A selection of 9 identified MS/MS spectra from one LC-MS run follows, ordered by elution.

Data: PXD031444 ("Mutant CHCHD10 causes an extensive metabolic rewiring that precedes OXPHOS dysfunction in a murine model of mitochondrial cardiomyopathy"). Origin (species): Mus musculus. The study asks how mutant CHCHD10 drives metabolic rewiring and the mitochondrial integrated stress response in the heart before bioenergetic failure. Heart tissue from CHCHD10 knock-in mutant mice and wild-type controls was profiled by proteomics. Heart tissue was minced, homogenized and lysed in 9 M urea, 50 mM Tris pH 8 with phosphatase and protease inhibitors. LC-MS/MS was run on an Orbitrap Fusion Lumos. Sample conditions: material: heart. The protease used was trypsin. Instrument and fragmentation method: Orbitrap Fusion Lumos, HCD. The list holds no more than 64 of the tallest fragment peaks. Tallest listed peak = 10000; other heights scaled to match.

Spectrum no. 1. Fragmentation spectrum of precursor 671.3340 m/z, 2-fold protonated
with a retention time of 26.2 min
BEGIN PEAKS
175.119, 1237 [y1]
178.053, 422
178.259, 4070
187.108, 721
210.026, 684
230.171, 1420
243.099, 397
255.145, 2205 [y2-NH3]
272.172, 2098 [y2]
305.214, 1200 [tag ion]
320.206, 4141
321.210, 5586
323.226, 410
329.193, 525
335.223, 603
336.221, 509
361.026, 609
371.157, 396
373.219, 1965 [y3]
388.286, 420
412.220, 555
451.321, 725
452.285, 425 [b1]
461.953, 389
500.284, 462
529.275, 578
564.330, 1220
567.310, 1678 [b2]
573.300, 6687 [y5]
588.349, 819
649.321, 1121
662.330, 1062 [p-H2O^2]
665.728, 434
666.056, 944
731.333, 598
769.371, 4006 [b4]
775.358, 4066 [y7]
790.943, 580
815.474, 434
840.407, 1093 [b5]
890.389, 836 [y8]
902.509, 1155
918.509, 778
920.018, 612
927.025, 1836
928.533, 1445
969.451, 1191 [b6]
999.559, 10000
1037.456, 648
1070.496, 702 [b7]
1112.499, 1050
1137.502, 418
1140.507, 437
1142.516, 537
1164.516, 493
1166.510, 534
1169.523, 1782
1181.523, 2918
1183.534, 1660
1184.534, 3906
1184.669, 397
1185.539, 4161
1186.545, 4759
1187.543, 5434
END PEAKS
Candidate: (+304.21)-FDSDAETPR
Estimated confidence: high
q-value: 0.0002

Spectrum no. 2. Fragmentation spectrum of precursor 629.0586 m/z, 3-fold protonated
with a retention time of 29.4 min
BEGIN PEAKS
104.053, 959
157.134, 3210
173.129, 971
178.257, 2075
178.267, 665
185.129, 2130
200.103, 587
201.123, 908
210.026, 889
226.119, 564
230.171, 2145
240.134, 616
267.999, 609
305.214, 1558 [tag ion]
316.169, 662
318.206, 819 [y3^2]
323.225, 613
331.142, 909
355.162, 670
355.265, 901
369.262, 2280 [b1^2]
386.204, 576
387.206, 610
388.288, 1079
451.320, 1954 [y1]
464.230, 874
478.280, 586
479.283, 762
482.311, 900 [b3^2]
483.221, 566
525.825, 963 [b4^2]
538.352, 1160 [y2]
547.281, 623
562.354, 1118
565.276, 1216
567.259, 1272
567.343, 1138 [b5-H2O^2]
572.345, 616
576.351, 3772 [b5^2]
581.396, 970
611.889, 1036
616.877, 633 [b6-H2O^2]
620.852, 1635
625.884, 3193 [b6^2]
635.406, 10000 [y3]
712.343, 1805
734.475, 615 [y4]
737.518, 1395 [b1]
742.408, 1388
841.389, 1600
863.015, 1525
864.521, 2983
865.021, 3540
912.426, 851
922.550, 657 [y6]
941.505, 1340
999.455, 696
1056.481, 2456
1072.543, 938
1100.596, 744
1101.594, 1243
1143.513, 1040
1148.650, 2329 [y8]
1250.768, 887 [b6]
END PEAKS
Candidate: (+304.21)-K(+304.21)PESTVPSK(+304.21)
Estimated confidence: high
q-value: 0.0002

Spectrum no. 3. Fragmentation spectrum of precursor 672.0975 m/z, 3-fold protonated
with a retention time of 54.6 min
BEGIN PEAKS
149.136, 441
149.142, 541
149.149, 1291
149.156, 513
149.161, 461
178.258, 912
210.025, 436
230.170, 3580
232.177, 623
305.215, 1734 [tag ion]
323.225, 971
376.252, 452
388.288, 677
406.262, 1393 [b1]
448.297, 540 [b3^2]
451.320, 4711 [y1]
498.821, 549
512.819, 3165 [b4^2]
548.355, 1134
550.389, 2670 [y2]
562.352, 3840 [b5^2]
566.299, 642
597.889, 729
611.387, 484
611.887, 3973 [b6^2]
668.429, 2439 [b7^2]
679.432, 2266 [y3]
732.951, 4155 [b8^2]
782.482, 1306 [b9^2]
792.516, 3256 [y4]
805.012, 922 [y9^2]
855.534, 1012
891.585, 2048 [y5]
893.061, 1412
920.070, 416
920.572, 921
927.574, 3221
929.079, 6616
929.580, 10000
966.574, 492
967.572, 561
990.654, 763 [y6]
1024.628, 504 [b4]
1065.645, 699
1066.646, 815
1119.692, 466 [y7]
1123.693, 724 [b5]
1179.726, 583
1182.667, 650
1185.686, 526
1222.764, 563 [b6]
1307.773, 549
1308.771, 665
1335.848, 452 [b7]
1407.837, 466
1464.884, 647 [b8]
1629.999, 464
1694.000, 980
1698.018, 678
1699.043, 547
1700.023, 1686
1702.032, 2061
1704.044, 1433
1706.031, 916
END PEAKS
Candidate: (+304.21)-TGK(+304.21)EVVLEVK(+304.21)
Estimated confidence: high
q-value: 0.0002

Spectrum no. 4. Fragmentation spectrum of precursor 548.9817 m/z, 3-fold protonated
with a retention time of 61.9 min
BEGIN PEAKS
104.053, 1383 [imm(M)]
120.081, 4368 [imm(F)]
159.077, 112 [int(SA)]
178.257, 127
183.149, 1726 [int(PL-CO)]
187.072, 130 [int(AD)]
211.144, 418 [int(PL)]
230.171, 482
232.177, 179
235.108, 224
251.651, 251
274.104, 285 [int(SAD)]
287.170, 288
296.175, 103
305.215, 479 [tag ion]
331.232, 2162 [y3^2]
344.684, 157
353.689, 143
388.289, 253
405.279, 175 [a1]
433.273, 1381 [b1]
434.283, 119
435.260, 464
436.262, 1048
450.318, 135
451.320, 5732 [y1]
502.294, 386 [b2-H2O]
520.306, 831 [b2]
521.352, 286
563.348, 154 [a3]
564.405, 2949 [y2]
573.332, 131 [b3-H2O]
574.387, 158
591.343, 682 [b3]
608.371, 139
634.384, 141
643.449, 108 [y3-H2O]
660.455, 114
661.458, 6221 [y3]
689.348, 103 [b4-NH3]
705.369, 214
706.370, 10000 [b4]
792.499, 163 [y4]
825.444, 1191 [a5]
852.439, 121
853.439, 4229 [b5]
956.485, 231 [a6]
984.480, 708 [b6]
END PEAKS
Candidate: (+304.21)-QSADFMPLK(+304.21)
Estimated confidence: high
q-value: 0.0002

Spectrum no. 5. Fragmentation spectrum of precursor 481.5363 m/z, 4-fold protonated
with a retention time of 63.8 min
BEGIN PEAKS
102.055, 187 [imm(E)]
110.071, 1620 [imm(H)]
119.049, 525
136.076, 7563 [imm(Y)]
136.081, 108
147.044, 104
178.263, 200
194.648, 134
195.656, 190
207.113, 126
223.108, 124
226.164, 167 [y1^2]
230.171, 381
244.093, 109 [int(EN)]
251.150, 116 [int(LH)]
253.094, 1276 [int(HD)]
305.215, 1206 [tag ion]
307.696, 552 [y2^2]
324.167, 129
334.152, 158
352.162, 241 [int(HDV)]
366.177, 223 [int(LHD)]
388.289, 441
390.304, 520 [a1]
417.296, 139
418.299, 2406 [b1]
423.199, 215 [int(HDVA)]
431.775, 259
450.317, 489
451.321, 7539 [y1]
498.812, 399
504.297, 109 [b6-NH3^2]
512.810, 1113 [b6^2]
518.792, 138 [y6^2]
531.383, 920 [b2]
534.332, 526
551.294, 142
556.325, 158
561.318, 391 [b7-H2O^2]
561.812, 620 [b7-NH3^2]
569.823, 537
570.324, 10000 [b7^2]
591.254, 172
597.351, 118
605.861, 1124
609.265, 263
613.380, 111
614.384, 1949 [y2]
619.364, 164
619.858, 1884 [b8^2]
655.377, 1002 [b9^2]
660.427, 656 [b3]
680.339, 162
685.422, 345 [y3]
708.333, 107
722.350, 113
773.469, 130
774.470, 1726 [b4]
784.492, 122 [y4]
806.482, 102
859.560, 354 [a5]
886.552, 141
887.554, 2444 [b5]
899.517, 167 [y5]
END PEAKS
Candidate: (+304.21)-IIENLHDVAYK(+304.21)
Estimated confidence: high
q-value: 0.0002

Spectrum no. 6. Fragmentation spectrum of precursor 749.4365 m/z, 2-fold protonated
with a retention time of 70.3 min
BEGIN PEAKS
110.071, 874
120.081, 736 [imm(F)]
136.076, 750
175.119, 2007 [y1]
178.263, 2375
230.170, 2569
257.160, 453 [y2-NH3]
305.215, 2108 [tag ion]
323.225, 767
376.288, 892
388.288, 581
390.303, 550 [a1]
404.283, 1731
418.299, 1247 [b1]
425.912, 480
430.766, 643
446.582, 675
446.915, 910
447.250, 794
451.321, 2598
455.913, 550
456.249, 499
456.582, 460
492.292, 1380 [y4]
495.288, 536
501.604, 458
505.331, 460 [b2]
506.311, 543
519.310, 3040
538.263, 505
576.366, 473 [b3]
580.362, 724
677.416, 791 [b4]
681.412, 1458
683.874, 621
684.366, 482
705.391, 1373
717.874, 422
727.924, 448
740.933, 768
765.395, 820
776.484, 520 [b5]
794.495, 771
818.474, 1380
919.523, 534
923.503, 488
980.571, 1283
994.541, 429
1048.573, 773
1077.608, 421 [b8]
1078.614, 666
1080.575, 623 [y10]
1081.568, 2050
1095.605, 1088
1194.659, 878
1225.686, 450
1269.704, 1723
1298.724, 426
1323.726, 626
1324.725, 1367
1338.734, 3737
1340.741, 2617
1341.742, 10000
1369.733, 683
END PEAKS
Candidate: (+304.21)-LSATVTEAFVR
Estimated confidence: fairly high
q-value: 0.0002
Looks chimeric with: (+304.21)-VDWLTEK(+304.21)/2 at m/z 749.94, with 451.321 (y1), 519.310 (b2), 580.362 (y2), 681.412 (y3), 705.391 (b3), 794.495 (y4), 818.474 (b4), 919.523 (b5), 980.571 (y5), 1095.605 (y6)

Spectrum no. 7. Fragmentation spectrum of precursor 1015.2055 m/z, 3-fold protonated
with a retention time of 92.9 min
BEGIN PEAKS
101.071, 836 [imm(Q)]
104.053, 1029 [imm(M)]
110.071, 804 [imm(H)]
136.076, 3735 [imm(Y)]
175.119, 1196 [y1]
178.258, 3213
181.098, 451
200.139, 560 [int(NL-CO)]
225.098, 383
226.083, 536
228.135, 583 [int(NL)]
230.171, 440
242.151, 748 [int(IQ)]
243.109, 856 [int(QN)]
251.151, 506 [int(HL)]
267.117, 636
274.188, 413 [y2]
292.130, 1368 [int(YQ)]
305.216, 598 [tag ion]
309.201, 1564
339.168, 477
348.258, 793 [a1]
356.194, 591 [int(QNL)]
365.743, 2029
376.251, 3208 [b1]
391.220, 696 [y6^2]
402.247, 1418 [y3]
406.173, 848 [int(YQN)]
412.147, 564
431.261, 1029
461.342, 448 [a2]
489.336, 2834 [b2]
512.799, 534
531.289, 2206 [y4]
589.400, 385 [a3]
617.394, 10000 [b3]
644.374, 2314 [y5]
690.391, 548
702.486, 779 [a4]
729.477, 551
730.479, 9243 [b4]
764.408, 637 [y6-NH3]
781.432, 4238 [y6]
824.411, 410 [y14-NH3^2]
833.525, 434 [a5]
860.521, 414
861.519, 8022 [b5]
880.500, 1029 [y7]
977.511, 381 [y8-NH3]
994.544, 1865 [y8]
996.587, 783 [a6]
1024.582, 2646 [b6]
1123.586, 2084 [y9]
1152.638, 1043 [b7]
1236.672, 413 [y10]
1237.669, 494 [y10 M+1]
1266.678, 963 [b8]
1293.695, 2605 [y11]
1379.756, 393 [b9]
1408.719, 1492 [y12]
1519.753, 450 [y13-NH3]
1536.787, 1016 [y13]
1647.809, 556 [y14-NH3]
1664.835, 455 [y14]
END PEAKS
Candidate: (+304.21)-AIQIMYQNLQQDGLENVHLEQVR
Estimated confidence: high
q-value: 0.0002

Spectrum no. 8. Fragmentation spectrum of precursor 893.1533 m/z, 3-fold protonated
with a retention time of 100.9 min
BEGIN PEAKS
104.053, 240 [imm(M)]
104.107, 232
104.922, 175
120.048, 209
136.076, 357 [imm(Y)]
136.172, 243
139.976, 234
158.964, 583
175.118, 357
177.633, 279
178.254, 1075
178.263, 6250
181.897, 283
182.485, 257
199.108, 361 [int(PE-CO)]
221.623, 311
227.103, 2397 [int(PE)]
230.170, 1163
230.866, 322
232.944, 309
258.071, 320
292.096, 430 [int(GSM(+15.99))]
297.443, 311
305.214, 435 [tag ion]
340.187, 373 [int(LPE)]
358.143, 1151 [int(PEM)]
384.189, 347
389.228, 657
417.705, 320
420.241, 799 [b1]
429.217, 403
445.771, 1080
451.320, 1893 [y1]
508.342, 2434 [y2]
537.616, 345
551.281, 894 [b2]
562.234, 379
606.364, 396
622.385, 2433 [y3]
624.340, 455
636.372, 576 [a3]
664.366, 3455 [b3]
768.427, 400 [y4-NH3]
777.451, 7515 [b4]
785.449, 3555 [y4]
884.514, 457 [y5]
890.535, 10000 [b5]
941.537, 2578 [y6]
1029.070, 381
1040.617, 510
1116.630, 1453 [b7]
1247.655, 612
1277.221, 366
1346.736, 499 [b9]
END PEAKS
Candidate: (+304.21)-DMIILPEMVGSM(+15.99)VGVYNGK(+304.21)
Estimated confidence: fairly high
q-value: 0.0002

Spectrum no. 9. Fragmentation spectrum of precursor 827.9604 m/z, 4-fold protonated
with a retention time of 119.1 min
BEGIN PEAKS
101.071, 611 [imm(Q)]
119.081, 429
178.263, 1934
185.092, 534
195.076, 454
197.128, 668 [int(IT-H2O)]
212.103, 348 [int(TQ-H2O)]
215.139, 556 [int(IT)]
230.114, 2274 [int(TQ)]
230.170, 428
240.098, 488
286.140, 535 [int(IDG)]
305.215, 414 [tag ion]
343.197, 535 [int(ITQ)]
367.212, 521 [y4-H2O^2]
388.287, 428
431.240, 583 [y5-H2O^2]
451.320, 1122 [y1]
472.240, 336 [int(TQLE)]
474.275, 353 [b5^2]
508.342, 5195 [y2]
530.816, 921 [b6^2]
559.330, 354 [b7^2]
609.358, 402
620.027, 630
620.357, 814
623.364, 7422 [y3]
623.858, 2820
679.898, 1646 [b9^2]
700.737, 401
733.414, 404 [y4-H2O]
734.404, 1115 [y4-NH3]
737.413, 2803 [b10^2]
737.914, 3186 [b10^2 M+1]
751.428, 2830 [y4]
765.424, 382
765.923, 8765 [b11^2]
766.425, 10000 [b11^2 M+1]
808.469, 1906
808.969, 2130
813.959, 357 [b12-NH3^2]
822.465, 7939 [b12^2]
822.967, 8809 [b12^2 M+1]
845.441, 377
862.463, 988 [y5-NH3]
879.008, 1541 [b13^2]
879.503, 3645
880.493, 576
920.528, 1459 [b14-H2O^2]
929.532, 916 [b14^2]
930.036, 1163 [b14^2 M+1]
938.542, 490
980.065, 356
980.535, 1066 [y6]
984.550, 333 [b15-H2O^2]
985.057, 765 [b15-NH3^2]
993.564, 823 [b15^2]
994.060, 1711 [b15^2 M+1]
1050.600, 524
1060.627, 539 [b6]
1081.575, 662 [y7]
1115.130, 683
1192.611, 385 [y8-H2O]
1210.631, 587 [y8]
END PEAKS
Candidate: (+304.21)-RVQQMIGQIDGLITQLETTQQDGK(+304.21)
Estimated confidence: high
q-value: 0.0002